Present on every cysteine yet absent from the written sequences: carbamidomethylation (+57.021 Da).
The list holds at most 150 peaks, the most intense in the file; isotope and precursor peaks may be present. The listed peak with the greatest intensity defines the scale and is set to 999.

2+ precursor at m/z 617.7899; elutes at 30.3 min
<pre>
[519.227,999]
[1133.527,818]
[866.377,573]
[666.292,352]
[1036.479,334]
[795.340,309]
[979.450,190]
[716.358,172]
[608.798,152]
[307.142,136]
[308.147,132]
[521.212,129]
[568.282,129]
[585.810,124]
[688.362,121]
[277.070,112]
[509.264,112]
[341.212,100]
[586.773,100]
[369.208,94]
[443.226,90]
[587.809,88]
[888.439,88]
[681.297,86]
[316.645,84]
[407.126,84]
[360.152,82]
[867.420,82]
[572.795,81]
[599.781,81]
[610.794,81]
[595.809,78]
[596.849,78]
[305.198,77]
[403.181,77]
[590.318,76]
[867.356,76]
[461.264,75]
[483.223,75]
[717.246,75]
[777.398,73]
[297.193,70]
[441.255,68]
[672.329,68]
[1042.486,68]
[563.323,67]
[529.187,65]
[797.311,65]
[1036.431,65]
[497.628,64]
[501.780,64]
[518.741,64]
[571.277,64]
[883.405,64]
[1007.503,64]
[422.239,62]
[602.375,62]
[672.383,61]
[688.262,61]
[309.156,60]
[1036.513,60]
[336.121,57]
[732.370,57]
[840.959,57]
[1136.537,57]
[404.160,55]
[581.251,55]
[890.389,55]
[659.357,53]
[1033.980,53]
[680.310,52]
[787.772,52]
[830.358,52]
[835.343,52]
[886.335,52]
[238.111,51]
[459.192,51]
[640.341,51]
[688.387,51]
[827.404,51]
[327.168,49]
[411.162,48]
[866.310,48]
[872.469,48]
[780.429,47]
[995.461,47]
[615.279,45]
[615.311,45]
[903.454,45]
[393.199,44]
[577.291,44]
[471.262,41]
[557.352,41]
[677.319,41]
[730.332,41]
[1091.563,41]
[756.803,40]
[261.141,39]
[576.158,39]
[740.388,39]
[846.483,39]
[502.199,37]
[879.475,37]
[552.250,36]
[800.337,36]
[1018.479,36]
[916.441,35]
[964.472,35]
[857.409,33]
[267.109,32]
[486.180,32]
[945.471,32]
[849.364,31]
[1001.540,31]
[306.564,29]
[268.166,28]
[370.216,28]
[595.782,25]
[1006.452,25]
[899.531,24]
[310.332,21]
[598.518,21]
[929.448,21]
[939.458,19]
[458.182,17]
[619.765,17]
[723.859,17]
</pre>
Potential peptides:
* TPGLAEFPDCK: firm, 99%
Mods: only the fixed ones; Chemical formula: C54H83N13O18S; Calculated mass: 1233.5700 Da; Matched intensity: 42%; Species: Caulobacter vibrioides; Observed mass: 1233.565 Da; Residues whose order the peaks leave open: P8-D9, C10-K11
Identified fragments: 307.14 -> y2; 519.23 -> y4; 666.29 -> y5; 795.34 -> y6; 866.38 -> y7; 979.45 -> y8; 1036.48 -> y9; 518.74 -> y9^2; 1133.53 -> y10; 369.21 -> b4; 716.36 -> b7; 404.16 -> y3-18; 502.20 -> y4-17; 1018.48 -> y9-18; 422.24 -> b5-18; 688.36 -> a7; 268.17 -> PGL internal; 360.15 -> FPD internal; 615.31 -> PGLAEF internal

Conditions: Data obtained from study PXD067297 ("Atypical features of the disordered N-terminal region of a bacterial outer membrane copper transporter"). Species sampled: Caulobacter vibrioides NA1000. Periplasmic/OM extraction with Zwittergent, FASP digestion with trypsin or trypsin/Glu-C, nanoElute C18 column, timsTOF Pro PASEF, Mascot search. Recorded for this sample: strain: NA1000; medium: PYE. The proteins underwent trypsin digestion. Spectrometer: timsTOF Pro.